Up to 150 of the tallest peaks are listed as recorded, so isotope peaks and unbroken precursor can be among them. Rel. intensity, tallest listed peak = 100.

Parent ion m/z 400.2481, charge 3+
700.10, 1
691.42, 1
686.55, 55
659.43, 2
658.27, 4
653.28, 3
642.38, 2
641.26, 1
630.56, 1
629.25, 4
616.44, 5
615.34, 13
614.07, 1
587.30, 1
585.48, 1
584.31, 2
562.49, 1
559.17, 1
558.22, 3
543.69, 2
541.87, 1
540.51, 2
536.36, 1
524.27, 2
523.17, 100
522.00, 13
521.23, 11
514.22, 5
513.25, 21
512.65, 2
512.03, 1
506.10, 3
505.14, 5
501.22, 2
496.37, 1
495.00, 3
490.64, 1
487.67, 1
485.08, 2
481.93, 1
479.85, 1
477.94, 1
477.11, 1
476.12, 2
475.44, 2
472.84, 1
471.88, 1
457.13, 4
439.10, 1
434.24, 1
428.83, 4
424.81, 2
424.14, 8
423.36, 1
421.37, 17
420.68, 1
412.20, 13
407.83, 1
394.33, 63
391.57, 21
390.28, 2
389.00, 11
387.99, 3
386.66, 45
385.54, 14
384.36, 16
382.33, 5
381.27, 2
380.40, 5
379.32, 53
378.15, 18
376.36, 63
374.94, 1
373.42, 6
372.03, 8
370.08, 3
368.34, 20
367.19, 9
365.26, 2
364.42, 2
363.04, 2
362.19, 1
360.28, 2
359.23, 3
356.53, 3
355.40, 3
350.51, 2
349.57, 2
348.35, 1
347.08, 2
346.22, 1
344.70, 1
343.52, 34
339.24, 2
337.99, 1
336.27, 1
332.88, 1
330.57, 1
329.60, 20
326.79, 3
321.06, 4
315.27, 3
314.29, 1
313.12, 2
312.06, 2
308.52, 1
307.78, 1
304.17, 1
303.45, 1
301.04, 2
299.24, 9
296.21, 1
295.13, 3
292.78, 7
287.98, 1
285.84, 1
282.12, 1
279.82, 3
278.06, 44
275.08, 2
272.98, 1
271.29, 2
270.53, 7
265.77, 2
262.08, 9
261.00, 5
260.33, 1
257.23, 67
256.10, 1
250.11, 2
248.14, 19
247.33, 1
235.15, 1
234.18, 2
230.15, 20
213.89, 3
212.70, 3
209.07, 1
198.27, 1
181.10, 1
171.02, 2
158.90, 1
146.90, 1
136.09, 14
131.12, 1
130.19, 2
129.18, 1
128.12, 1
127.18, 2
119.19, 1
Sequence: [TMT6plex]-INTGAHK[TMT6plex], 0.99
Modified residues: a TMT 6/10/11-plex tag on the N-terminus and a TMT 6/10/11-plex tag on K7
Precursor error: -0.9 ppm
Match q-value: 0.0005
Measured neutral mass: 1197.722 Da
Assigned peaks:
376.36,y1
513.25,y2
257.23,y2^2+
372.03,y5^2+
428.83,y6^2+
615.34,b4
686.55,b5
412.20,b6^2+
299.24,b4-18^2+
343.52,b5^2+ or b1
394.33,parent-18^3+
514.22,y2 isotope
616.44,b4 isotope

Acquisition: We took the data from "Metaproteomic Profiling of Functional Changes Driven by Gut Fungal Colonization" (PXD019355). Sample from Mus musculus. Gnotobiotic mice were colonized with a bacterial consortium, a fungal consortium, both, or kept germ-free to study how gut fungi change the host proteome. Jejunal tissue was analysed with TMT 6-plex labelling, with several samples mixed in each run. Recorded for this sample: material: jejunal tissue. The proteins were cleaved with trypsin. Acquisition details: instrument Orbitrap Fusion Lumos, fragmentation CID. Fragment m/z values are accurate only to about 0.5.